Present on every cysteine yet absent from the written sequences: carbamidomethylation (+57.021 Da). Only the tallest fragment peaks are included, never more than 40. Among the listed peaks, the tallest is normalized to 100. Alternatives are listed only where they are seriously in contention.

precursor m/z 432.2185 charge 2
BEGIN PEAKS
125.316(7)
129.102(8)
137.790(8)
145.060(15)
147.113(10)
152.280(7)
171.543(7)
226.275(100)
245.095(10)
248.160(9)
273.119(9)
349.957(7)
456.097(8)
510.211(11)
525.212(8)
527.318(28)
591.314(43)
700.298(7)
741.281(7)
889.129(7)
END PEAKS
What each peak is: y5 (591.314), y5-CH4SO (527.318), b2 (145.060), y1 (147.113), b3 (273.119), y2 (248.160), y1-H2O (129.102), b7-NH3 (700.298)
Best hit: SGQPM[Oxidation]VTK - 0.99
Elemental formula: C35H62N10O13S
Calculated monoisotopic mass: 862.4219 Da
Intensity explained: 41%
Backbone bonds with an ion: 4 of 7
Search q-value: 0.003
Taxon: Chlamydomonas reinhardtii
Neutral mass: 862.422 Da

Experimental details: Organisms in this study: Synechocystis sp. PCC 6803 and Chlamydomonas reinhardtii. Experimental condition: extract: co-immunoprecipitation eluate, in-gel trypsin digest. Digestion was done with trypsin. Peptide fragmentation: HCD.